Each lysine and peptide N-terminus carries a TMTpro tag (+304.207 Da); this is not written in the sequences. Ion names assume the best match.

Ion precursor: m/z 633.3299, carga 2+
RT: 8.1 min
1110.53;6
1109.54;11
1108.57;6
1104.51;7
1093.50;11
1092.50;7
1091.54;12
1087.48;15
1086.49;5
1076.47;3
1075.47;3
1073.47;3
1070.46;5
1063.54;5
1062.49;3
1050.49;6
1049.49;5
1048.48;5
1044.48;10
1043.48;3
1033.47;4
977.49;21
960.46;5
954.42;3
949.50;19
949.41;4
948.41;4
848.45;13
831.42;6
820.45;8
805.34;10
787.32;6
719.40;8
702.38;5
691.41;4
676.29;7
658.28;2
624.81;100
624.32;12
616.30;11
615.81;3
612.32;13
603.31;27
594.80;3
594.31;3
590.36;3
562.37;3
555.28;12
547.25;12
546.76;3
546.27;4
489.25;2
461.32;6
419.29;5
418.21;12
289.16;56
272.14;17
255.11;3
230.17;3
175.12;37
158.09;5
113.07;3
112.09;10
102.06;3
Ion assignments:
precursor-NH3^2	624.81
y2	289.16
y1	175.12
b5	977.49
a5	949.50
y2-NH3	272.14
b4	848.45
y3	418.21
y4	547.25
b6	1091.54
precursor-H2O^2	624.32
y6	805.34
immonium R-NH3	112.09
a4	820.45
b3	719.40
y5	676.29
b1	461.32
b4-NH3	831.42
y6-H2O	787.32
a6	1063.54
b3-NH3	702.38
b5-NH3	960.46
y1-NH3	158.09
b6^2	546.27
a3	691.41
b2	590.36
a2	562.37
immonium E	102.06
y5-H2O	658.28
b5^2	489.25
Best match: REEEENR
P(correct): 90%
Modified residues: only the fixed ones; Chemical formula: C44[13C]7H85N15[15N]2O20; Theoretical neutral mass: 1264.6332 Da; Backbone bonds with an ion: 6 of 6; Measured neutral mass: 1264.645 Da

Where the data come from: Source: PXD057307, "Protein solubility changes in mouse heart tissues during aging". The sample under study is from Mus musculus. Sample details: material: heart tissue; fraction: 40. Cleaved with trypsin. Spectra from Q Exactive HF, fragmentation method HCD.